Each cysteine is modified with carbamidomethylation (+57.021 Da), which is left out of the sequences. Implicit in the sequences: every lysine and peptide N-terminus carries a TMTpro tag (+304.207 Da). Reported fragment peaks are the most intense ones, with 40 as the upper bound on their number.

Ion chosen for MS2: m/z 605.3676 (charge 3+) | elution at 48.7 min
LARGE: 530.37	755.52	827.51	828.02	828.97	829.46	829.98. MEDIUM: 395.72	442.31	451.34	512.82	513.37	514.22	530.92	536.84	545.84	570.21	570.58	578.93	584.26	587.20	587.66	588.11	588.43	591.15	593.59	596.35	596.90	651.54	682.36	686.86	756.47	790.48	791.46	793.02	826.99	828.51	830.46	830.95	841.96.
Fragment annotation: [(451.34, "y1 +K"), (790.48, "y6"), (395.72, "y6++"), (530.37, "y8++ +LR"), (651.54, "y10++ +IE"), (686.86, "y11++ +A"), (442.31, "b1 +H"), (513.37, "b2 +A"), (755.52, "b4 +IE"), (512.82, "b6++ +LR"), (682.36, "b11++"), (514.22, "b2 M+1"), (756.47, "b4 M+1"), (791.46, "y6 M+1")]
Best candidate: HAIELRPGGGAK (98%)
Formula: C68[13C]14H138N20[15N]4O21
Precursor error: -0.5 ppm
Share of listed intensity explained: 32%
Cleavages seen: 5 of 11
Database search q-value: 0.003
From protein: Large ribosomal subunit protein uL2 (rplB, A0A291QE81)
Position in protein: 143-154
Taxon: Streptomyces formicae
Observed mass: 1813.081 Da

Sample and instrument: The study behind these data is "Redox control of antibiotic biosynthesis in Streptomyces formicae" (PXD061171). Taxon: Streptomyces formicae. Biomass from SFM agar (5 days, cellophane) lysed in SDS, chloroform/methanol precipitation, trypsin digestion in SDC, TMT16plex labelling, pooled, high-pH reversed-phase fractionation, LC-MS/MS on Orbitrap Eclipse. Recorded for this sample: material: whole-cell biomass; medium: SFM agar; time: 5 days growth. Peptides were generated by digestion with trypsin. Acquisition: CID on Orbitrap Eclipse. The fragment scans are low resolution (about ±0.5 m/z).